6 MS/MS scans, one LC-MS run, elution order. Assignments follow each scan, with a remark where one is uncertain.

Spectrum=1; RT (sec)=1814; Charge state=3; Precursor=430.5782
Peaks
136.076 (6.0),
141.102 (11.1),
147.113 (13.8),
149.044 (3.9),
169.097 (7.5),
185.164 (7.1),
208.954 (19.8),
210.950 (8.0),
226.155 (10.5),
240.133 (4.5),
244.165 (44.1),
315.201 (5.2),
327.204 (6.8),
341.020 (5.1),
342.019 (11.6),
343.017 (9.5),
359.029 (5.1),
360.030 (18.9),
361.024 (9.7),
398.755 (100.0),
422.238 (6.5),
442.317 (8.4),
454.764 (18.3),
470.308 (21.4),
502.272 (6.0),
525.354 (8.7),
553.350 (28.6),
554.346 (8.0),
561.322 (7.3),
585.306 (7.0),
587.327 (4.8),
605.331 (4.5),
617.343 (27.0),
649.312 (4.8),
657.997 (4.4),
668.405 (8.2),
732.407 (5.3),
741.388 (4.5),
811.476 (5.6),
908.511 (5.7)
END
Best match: APAAAPPAEKAPAK 75%; or anything else 25%
Observed mass: 1288.713 Da
Assigned peaks: 141.102 [a2], 147.113 [y1], 169.097 [b2], 240.133 [b3], 315.201 [y3], 454.764 [y9^2], 561.322 [y12^2], 811.476 [y8], 908.511 [y9]

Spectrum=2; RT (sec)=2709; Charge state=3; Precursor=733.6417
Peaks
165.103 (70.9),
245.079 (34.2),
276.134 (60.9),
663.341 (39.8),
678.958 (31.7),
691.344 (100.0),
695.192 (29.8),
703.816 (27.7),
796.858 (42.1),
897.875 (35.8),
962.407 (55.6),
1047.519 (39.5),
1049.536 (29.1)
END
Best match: FQESDDADEDYGRDSGPPAK 90%
Chemical formula: C91H131N25O39
Observed mass: 2197.903 Da
Assigned peaks: 245.079 [internal-DE], 276.134 [b2], 703.816 [y13^2], 796.858 [y15^2], 897.875 [y17^2], 962.407 [y18^2], 1047.519 [y10]

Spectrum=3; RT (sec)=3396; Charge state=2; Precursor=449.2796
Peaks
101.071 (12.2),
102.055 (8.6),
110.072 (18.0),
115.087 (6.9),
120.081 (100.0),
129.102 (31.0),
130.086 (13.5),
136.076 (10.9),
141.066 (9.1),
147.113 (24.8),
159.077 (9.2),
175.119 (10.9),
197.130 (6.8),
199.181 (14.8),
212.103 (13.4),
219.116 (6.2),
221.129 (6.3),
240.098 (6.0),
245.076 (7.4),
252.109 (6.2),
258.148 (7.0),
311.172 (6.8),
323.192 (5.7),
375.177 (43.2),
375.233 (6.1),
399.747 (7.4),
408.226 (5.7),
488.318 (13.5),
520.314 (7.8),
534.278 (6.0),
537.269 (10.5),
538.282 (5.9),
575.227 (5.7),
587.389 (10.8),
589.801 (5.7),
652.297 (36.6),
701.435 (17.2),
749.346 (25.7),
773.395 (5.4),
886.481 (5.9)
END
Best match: VPNVIVTR 90%
Chemical formula: C40H72N12O11
Observed mass: 896.545 Da
Assigned peaks: 175.119 [y1], 197.130 [b2], 311.172 [b3], 375.233 [y3], 399.747 [y7^2], 488.318 [y4], 587.389 [y5], 701.435 [y6]

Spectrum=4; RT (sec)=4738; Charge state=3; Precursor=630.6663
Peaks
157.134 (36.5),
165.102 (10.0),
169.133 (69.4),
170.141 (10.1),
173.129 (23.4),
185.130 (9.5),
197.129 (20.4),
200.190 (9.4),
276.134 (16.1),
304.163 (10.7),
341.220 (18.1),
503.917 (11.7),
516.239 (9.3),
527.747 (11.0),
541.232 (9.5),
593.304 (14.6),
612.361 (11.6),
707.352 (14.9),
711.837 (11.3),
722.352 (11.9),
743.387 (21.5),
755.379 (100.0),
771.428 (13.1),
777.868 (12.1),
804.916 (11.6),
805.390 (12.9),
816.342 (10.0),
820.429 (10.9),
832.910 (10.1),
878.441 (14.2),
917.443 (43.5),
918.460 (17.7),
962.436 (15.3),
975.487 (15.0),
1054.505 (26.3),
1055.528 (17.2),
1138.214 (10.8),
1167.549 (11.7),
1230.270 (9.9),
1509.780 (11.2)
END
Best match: AIPVPSATVHSSPSWTPR 90%
Chemical formula: C85H132N24O25
Observed mass: 1888.977 Da
Assigned peaks: 157.134 [a2], 185.130 [b2], 593.304 [internal-PSATVH], 743.387 [y6], 755.379 [y14^2], 804.916 [y15^2], 917.443 [y8], 1054.505 [y9]

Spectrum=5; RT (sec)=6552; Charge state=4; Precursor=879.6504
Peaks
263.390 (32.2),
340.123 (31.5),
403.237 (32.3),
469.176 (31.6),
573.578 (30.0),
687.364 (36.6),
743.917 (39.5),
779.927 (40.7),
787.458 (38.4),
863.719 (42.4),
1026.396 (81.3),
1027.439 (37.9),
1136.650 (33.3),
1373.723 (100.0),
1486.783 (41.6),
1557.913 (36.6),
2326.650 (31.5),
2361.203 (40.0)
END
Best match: DSHEEWNQMQSQEEEAAITEQDLELIKER 60%; or anything else 40%
Observed mass: 3514.572 Da
Assigned peaks: 340.123 [b3], 469.176 [b4], 687.364 [y11^2], 743.917 [y12^2], 787.458 [y6], 1026.396 [b8], 1373.723 [y11], 1486.783 [y12]

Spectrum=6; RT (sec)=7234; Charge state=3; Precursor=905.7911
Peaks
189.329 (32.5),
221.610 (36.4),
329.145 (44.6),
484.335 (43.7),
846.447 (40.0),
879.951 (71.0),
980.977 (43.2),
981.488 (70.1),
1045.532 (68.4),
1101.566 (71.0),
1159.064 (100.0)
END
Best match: AINVDLQSDAALQVDISDALSERDR with an M+1 precursor 60%; or anything else 40%
Observed mass: 2714.351 Da (M+1 peak)
Assigned peaks: 329.145 [internal-NVD], 846.447 [y7], 879.951 [y16^2], 980.977 [y18^2], 1101.566 [y20^2], 1159.064 [y21^2]

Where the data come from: Source organism: Mus musculus. Digestion protease: trypsin. The mass spectrometer used was Orbitrap Exploris 480, with HCD as the fragmentation method.